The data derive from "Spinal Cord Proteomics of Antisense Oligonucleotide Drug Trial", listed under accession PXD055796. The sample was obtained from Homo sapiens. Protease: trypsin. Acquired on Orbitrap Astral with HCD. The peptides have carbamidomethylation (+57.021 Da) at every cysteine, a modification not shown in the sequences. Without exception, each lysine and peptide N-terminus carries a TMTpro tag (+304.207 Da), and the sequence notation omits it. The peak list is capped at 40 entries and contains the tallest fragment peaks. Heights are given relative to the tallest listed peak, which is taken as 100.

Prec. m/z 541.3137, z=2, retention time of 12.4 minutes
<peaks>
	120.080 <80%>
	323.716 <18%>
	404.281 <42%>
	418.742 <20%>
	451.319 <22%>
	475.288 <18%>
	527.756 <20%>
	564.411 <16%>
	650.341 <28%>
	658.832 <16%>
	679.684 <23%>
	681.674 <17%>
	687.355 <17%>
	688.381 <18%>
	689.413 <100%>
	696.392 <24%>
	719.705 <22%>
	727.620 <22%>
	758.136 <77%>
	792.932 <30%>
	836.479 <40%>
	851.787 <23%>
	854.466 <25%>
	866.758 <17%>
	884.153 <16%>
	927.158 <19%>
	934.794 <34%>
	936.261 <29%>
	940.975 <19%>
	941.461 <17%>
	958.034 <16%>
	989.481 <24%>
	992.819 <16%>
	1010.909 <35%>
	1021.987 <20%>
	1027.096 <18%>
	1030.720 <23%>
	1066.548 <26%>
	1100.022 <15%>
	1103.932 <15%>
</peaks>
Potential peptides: {"VGIDFLN": "highly likely, 85%"}
PTMs: only the fixed ones | Formula: C44[13C]7H81N9[15N]2O14 | Calculated mass: 1080.6140 Da | Matched intensity: 24% | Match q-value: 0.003 | Protein match: Heat shock 70 kDa protein 12A (HSPA12A, O43301) | Taxon: Homo sapiens | Precursor neutral mass: 1080.613 Da | Termini: one end was not made by the enzyme
Ions assigned: 120.080 [immonium F], 404.281 [b1], 689.413 [b4], 836.479 [b5]